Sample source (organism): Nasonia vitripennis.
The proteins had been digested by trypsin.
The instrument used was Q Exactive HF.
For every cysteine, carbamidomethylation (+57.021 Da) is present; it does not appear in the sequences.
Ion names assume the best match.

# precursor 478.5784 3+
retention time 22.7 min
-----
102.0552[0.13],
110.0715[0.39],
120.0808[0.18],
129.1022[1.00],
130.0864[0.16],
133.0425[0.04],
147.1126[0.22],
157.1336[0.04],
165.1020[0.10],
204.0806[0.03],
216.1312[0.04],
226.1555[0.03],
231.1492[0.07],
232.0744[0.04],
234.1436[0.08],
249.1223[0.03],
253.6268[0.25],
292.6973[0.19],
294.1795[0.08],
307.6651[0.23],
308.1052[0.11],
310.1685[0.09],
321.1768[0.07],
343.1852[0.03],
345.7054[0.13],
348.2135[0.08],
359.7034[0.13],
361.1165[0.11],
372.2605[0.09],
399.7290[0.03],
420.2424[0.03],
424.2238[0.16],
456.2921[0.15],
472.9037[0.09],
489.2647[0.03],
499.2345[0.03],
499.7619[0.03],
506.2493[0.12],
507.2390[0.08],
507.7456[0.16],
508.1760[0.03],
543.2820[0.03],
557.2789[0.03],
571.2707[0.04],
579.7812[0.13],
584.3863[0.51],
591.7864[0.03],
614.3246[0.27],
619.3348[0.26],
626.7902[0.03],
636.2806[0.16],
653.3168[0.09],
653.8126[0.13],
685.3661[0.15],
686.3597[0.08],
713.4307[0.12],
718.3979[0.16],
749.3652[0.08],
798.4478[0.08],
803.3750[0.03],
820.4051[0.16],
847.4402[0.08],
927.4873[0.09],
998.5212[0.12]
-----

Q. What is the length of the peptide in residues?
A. Residue count: 13.

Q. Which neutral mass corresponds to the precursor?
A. Subtract 1.00728 from the m/z and multiply the result by 3: 1432.713 Da.

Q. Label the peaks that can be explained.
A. 147.1126 y_1+; 234.1436 y_2+; 321.1768 y_3+; 420.2424 y_4+; 614.3246 y_6+; 307.6651 y_6++; 685.3661 y_7+; 343.1852 y_7++; 798.4478 y_8+; 399.7290 y_8++; 927.4873 y_9+; 998.5212 y_10+; 499.7619 y_10++; 579.7812 y_11++; 653.3168 y_12++; 507.2390 b_4+; 636.2806 b_5+; 749.3652 b_6+; 820.4051 b_7+; 507.7456 b_9++; 557.2789 b_10++; 129.1022 y_1-H2O+; 130.0864 y_1-NH3+; 216.1312 y_2-H2O+; 571.2707 y_11-NH3++; 803.3750 b_7-NH3+; 499.2345 b_9-NH3++; 591.7864 b_11-H2O++; 472.9037 precursor-NH3+++; 204.0806 int. CA-CO; 232.0744 int. CA; 308.1052 int. FC; 361.1165 int. CAE; 102.0552 immonium E; 110.0715 immonium H; 120.0808 immonium F; 133.0425 immonium C(cam); 653.8126 y_12++ M+1

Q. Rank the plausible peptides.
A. KFCAEIAHGVSSK
Estimated confidence: confident
Lower-ranked matches: none close
Probable second peptide in the scan: HRPDLVEPALRK [z=3] - 506.2493 b_4+; 584.3863 y_5+; 619.3348 b_5+; 713.4307 y_6+; 718.3979 b_6+; 847.4402 b_7+